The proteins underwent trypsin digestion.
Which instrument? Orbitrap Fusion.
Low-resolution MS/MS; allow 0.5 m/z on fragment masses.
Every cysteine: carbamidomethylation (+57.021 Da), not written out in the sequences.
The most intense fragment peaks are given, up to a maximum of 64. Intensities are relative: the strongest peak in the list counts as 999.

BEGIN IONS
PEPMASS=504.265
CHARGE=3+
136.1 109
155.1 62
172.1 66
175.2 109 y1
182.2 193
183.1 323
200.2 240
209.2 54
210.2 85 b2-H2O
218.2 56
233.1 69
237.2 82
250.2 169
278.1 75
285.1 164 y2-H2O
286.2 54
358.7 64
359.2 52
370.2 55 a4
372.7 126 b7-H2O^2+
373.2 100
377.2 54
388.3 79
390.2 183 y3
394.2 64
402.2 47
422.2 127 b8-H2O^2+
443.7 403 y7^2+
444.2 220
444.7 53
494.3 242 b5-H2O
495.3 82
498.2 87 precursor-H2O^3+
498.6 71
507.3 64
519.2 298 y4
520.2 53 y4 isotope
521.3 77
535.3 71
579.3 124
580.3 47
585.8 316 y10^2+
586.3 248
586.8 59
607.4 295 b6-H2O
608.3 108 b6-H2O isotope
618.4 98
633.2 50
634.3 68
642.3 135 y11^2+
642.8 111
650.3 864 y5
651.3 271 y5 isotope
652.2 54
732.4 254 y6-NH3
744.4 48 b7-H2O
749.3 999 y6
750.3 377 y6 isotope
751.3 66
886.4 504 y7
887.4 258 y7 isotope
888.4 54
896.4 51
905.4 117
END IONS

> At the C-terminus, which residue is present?
R, arginine.

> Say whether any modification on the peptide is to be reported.
Negative.

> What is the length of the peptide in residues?
A total of 13 residues.

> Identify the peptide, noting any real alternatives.
QVLGNIHVMESQR, probability 0.99

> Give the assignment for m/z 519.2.
At m/z 519.2 the ion is y4, which denotes the last 4 residues (ESQR), charge 1+.

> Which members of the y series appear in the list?
y1, y3, y4, y5, y6, y7, y10 and y11.

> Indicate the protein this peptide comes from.
Phycobilisome linker polypeptide (Tery_4105, Q10XB1), residues 32 to 44.